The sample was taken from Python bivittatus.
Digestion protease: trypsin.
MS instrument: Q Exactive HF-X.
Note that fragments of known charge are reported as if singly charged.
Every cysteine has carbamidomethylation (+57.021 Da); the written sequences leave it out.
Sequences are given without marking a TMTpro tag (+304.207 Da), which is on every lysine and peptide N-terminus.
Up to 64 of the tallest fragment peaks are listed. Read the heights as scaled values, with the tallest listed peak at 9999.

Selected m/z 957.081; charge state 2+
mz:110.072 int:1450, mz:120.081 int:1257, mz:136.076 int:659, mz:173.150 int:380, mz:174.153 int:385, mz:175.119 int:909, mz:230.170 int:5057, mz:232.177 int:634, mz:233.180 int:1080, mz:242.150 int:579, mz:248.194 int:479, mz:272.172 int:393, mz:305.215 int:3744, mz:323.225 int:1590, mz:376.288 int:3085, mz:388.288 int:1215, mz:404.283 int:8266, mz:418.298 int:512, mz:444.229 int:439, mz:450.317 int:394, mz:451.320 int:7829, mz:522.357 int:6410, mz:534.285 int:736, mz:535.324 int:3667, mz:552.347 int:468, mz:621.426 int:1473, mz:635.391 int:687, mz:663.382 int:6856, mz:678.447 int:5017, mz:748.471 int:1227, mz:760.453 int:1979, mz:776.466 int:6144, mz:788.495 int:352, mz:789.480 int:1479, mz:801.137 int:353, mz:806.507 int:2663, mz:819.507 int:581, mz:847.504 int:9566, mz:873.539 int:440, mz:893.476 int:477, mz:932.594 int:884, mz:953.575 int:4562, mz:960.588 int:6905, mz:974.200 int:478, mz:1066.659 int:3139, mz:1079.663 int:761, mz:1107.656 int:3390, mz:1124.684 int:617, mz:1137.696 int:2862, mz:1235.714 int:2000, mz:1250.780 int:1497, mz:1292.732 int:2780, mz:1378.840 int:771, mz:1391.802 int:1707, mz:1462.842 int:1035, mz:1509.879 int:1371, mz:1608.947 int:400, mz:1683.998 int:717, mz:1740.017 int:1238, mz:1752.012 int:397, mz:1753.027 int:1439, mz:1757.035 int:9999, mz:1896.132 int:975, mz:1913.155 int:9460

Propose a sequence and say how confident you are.
VMQLALFQGVAK
Assignment confidence: very strong
Other candidates: none close

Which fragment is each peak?
120.081  imm F
242.150  int. QL
305.215  whole tag
376.288  a1
404.283  b1
444.229  int. MQLA
451.320  y1
522.357  y2
535.324  b2
621.426  y3
635.391  a3
663.382  b3
678.447  y4
748.471  a4
776.466  b4
789.480  y5-17
806.507  y5
819.507  a5
847.504  b5
932.594  a6
953.575  y6
960.588  b6
1066.659  y7
1079.663  a7
1107.656  b7
1137.696  y8
1235.714  b8
1250.780  y9
1292.732  b9
1378.840  y10
1391.802  b10
1462.842  b11
1509.879  y11
1913.155  p

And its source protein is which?
Peptidylprolyl isomerase domain and WD repeat-containing protein 1 (PPWD1, A0A9F2QTF5), residues 397 to 408.